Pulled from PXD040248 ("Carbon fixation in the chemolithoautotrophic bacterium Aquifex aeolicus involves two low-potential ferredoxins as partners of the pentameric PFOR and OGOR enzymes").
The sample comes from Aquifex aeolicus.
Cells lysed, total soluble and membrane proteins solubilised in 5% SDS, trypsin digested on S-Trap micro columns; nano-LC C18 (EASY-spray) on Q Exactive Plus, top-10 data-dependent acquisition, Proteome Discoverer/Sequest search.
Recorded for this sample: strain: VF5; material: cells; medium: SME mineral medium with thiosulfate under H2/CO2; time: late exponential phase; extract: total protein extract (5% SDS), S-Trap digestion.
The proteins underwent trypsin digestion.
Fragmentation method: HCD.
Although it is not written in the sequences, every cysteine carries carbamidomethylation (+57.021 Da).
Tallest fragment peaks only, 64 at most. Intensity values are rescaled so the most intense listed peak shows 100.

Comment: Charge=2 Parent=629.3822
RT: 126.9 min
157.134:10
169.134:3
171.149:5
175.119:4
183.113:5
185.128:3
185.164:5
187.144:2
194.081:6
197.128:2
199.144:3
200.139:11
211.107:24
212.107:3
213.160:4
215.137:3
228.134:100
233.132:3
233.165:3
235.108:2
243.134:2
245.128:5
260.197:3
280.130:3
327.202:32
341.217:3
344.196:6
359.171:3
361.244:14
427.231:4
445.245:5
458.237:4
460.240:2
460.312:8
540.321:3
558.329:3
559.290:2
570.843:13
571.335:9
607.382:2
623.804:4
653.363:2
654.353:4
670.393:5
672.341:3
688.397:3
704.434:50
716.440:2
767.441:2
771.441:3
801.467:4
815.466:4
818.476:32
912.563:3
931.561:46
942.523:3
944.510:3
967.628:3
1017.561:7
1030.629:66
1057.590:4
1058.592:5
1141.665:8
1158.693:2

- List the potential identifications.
  VQVLNPFVTLK (prob. 99%)

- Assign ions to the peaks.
    260.197 y2
  361.244 y3
  460.312 y4
  607.382 y5
  704.434 y6
  818.476 y7
  931.561 y8
  1030.629 y9
  1158.693 y10
  228.134 b2
  327.202 b3
  1141.665 y10-17
  570.843 y10-18^2
  571.335 y10-17^2
  211.107 b2-17
  200.139 a2
  185.164 int VL-28
  187.144 int TL-28
  197.128 int TL-18
  213.160 int VL
  215.137 int TL
  245.128 int PF
  341.217 int QVL
  344.196 int PFV
  359.171 int NPF
  445.245 int PFVT
  458.237 int NPFV
  558.329 int PFVTL